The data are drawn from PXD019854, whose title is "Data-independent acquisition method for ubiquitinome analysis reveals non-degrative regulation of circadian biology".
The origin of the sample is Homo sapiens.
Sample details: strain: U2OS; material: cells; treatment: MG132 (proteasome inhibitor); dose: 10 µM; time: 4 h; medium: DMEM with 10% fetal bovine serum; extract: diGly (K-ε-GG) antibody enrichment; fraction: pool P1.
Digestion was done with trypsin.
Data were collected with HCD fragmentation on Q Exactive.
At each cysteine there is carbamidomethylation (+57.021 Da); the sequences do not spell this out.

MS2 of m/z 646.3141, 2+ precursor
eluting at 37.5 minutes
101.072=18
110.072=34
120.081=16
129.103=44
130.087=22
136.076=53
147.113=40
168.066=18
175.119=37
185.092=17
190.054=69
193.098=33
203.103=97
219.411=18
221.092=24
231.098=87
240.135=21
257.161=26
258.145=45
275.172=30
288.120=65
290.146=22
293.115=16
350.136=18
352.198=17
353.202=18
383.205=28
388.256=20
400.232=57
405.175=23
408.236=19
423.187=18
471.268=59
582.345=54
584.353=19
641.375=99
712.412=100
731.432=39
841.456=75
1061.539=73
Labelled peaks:
712.412	y7
641.375	y6
203.103	a2
231.098	b2
841.456	y8
1061.539	y10
288.120	b3
471.268	y4
400.232	y3
136.076	immonium Y
175.119	y1
193.098	internal-GY-CO
383.205	y3-NH3
221.092	internal-GY
584.353	y5
350.136	internal-EGY
101.072	immonium Q
293.115	internal-YE
Leading candidate: TEGYEAGLAPQR
Est. probability: 90%
Modifications: none
Calculated monoisotopic mass: 1290.6204 Da
Mass error: -5.2 ppm
Intensity explained: 60%
Backbone bonds with an ion: 9 of 11
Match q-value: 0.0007
From protein: Zinc finger protein ZPR1 (ZPR1, O75312)
Precursor neutral mass: 1290.614 Da
Order not fixed by the main ion series: T1-E2, P10-Q11